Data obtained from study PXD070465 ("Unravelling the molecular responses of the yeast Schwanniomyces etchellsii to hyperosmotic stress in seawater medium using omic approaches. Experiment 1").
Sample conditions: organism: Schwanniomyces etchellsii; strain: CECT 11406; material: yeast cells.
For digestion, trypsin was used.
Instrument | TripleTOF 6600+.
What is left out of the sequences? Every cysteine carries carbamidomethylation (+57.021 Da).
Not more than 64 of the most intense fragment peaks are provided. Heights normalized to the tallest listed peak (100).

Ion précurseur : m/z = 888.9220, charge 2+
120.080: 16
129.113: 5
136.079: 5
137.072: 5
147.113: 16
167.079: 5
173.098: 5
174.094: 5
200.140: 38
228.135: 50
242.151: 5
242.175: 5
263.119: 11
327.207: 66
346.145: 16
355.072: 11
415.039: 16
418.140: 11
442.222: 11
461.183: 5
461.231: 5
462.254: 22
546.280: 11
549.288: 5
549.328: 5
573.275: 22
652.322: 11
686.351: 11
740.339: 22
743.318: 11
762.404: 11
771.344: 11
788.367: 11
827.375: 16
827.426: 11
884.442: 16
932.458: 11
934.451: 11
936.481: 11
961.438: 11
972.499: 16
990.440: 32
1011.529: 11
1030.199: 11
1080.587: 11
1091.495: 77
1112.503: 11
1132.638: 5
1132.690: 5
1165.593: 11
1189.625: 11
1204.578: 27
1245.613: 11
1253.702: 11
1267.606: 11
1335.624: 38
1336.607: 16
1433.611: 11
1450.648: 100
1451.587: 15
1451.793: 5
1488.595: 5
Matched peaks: y1 (147.113), y4 (462.254), y6 (740.339), y7 (827.375), y8 (990.440), y9 (1091.495), y10 (1204.578), y11 (1335.624), y12 (1450.648), b2 (228.135), b3 (327.207), b4 (442.222), b5 (573.275), b6 (686.351), y12-NH3 (1433.611), b8-H2O (932.458), a2 (200.140), int. VDM (346.145)
Possible peptides: {"NLVDMLTYSYDSVEK": "99%"}
Modifications: none | Molecular formula: C78H121N17O28S | Monoisotopic mass: 1775.8288 Da | Precursor error: +0.4 ppm | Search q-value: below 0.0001